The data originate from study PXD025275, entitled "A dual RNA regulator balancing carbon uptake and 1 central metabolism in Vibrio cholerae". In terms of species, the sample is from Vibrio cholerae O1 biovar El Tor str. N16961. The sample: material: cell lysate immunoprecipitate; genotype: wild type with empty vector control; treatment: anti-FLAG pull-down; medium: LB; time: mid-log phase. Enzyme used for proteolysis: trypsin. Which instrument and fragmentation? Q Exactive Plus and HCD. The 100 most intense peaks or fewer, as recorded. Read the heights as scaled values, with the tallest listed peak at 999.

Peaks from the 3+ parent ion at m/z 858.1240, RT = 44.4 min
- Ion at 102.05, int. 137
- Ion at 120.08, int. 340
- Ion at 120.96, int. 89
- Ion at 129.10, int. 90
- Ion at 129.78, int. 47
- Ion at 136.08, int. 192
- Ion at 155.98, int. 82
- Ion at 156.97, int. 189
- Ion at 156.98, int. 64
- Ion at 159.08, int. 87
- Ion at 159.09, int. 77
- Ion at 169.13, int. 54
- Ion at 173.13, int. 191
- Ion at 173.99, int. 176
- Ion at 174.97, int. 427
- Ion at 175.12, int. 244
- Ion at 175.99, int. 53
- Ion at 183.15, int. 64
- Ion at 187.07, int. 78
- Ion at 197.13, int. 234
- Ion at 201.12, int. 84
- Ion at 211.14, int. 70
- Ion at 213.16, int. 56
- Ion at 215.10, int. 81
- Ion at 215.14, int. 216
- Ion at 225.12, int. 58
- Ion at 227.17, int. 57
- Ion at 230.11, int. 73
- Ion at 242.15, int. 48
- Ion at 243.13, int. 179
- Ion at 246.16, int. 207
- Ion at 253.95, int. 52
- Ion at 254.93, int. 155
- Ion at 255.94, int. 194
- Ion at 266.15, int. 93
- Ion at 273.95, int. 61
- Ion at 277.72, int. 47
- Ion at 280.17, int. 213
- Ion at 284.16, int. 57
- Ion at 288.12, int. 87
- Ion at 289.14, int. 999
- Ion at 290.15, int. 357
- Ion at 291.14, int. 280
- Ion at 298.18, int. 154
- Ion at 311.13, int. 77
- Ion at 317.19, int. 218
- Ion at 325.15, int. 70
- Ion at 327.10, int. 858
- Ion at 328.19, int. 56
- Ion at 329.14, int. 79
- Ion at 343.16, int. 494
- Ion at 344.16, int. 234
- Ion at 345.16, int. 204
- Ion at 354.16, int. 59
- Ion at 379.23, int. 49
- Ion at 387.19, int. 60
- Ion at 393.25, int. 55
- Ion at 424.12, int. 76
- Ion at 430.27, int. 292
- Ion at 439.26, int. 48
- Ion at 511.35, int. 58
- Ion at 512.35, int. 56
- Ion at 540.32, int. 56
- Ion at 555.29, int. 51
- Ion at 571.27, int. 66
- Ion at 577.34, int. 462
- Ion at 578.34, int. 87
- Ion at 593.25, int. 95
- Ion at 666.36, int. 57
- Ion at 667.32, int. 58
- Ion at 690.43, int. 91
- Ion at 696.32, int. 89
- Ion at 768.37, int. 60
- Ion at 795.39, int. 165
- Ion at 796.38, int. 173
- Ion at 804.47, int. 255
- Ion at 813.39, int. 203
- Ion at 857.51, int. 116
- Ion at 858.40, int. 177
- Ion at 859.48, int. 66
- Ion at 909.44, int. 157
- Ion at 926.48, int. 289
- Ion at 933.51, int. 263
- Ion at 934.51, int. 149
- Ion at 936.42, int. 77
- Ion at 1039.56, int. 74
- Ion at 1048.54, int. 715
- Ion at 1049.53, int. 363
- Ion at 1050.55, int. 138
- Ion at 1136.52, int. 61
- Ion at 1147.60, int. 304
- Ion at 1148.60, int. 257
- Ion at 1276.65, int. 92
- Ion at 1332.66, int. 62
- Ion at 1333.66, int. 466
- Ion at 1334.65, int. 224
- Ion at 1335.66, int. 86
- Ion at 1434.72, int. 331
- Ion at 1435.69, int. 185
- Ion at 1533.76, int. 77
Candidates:
#1 ELELNDVLIVTGEVDENLFLAAR (99%)
PTMs: none; Formula: C114H186N28O39; Error: +2.7 ppm; Intensity explained: 52%; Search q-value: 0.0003; Protein's organism: Vibrio cholerae; Measured neutral mass: 2571.350 Da; Residues the ladder does not order: E1-L2, E3-V7
Ion assignments: 102.05 (a1), 120.08 (imm F), 159.08 (int(TG)), 173.13 (int(VT-CO)), 175.12 (y1), 187.07 (int(GE)), 201.12 (int(VT)), 213.16 (int(VL)), 215.10 (int(DV)), 215.14 (a2), 225.12 (b2-H2O), 227.17 (int(LI)), 243.13 (b2), 246.16 (y2), 288.12 (int(TGE)), 317.19 (y3), 328.19 (int(DVL)), 329.14 (int(NDV)), 343.16 (int(LND)), 344.16 (int(LND)+i), 354.16 (b3-H2O), 387.19 (int(VTGE)), 430.27 (y4), 577.34 (y5), 578.34 (y5+i), 690.43 (y6), 696.32 (b6-H2O), 795.39 (b7-H2O), 796.38 (b7-NH3), 804.47 (y7), 813.39 (b7), 909.44 (b8-NH3), 926.48 (b8), 933.51 (y8), 934.51 (y8+i), 1039.56 (b9), 1048.54 (y9), 1049.53 (y9+i), 1147.60 (y10), 1148.60 (y10+i), 1276.65 (y11), 1333.66 (y12), 1434.72 (y13)